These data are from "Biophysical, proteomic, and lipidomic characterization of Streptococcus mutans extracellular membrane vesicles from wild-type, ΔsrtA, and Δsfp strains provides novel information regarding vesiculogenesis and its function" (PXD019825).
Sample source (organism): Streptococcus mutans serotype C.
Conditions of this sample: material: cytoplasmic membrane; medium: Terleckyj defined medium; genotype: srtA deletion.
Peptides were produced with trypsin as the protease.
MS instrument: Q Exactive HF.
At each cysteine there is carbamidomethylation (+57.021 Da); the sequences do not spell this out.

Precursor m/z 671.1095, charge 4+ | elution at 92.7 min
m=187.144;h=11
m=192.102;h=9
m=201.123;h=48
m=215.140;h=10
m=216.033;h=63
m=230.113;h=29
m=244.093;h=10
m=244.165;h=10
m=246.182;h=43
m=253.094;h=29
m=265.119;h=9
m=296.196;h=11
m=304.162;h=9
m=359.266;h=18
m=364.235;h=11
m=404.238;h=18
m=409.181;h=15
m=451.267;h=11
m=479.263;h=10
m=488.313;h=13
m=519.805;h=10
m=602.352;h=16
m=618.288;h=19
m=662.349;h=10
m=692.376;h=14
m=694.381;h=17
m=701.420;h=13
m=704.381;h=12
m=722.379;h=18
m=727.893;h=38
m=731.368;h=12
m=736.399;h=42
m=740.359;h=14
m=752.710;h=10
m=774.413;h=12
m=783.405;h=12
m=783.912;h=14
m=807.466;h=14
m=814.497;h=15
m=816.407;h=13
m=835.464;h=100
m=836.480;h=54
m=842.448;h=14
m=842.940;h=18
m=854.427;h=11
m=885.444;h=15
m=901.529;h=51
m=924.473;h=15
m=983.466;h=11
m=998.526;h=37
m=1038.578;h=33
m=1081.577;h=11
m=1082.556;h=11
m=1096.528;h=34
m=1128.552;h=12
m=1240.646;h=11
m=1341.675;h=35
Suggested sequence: ISLIHDGVYTQLTSDHSLVNELVK
Reliability: 99%
Alternatives: none
Formula: C119H193N31O39 | Theoretical neutral mass: 2680.4072 Da | Precursor mass error: +0.6 ppm | Explained intensity: 64% | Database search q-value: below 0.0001 | Source protein: protein-serine/threonine phosphatase (IGS65_005505, A0AAX1K4X2) | Taxon: Streptococcus mutans | Neutral mass: 2680.409 Da
Explained peaks: {"187.144": "internal LT-CO", "201.123": "b2", "215.140": "internal LT", "230.113": "internal TQ", "244.093": "internal NE", "246.182": "y2", "253.094": "internal HD", "265.119": "internal YT", "296.196": "b3-H2O", "359.266": "y3", "364.235": "internal LIH", "409.181": "internal HDGV", "451.267": "y8++", "479.263": "internal LIHD", "488.313": "y4", "519.805": "y9++", "602.352": "y5", "662.349": "b12-NH3++", "701.420": "y6", "727.893": "y13++", "736.399": "b7", "783.405": "y14-NH3++", "783.912": "y14-NH3++ iso1", "807.466": "a8", "814.497": "y7", "835.464": "b8", "842.448": "y15++", "901.529": "y8", "998.526": "b9", "1038.578": "y9", "1081.577": "b10-H2O", "1240.646": "y11", "1341.675": "y12"}